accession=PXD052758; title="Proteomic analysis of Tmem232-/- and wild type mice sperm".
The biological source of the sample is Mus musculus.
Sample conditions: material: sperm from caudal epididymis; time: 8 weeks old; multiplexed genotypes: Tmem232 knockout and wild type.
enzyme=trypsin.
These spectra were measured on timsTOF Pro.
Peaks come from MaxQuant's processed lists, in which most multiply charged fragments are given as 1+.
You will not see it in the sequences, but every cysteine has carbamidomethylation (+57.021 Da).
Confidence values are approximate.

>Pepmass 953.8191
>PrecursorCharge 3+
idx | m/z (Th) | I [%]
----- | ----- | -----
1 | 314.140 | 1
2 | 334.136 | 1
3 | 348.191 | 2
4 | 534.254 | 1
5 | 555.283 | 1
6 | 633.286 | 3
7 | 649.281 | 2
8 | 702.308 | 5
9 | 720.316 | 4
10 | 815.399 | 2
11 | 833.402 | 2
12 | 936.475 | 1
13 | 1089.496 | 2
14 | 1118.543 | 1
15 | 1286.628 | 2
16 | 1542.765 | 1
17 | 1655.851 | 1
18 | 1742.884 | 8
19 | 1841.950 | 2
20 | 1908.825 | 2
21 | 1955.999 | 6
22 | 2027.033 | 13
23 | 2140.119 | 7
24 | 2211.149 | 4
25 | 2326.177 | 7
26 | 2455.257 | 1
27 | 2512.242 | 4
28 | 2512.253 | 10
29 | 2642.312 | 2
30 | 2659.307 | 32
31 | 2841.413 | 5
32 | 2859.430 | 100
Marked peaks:
2859.430 precursor
2659.307 y26
2027.033 y20
1742.884 y17
2140.119 y21
2326.177 y23
1955.999 y19
702.308 b7-H2O
2512.242 y25
2211.149 y22
720.316 b7
649.281 b6
833.402 b8
1089.496 y11
1841.950 y18
815.399 b8-H2O
348.191 b3
555.283 y6
1542.765 y15
1655.851 y16
534.254 b5
Hits:
* SIFGEDALANVSIEKPVHQGPDAAVTGH 0.99
Molecular formula: C125H195N35O42
Calculated monoisotopic mass: 2858.4199 Da
Precursor mass error: +5.4 ppm
Intensity explained: 88%
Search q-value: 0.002
Protein match: Coatomer subunit beta (Copb1, Q9JIF7)
Protein positions: 899-926
Organism: Mus musculus
Observed mass: 2858.435 Da
Stretches of unproven order: S1-I2, G4-E5, E14-V17, H18-D22, A23-H28